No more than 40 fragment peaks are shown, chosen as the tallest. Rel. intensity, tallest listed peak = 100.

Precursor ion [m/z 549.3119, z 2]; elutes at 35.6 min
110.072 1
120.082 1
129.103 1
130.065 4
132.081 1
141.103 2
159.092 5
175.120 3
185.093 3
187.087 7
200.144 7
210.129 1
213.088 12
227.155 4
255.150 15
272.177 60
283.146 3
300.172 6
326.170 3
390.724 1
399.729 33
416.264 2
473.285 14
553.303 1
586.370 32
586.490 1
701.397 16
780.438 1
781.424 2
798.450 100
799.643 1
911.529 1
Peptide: WIPDLGGLAR, secure, 99%
Modifications: none | Molecular formula: C51H80N14O13 | Calculated monoisotopic mass: 1096.6029 Da | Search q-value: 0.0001 | Precursor neutral mass: 1096.609 Da
Ions assigned:
110.072 1 ?
120.082 1 ?
129.103 1 ?
130.065 4 ?
132.081 1 ?
141.103 2 ?
159.092 5 Imm-W
175.120 3 y1
185.093 3 internal-PD-CO
187.087 7 ?
200.144 7 ?
210.129 1 ?
213.088 12 internal-PD
227.155 4 ?
255.150 15 ?
272.177 60 a2
283.146 3 ?
300.172 6 b2
326.170 3 internal-IPD
390.724 1 y8-H2O(2+)
399.729 33 y8(2+)
416.264 2 y4
473.285 14 y5
553.303 1 internal-PDLGGL
586.370 32 y6
586.490 1 ?
701.397 16 y7
780.438 1 y8-H2O
781.424 2 y8-NH3
798.450 100 y8
799.643 1 ?
911.529 1 y9

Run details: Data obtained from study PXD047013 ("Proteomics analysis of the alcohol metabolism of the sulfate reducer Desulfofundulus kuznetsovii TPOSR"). Organism of origin: Desulfofundulus sp. TPOSR. Sample conditions: strain: TPOSR (DSM 110707); genome: GCF_011393055.1; material: cells; treatment: lactate (20 mM) as electron donor; time: mid-exponential phase. For digestion, trypsin was used. The instrument was Orbitrap Exploris 480, and the fragmentation method was HCD.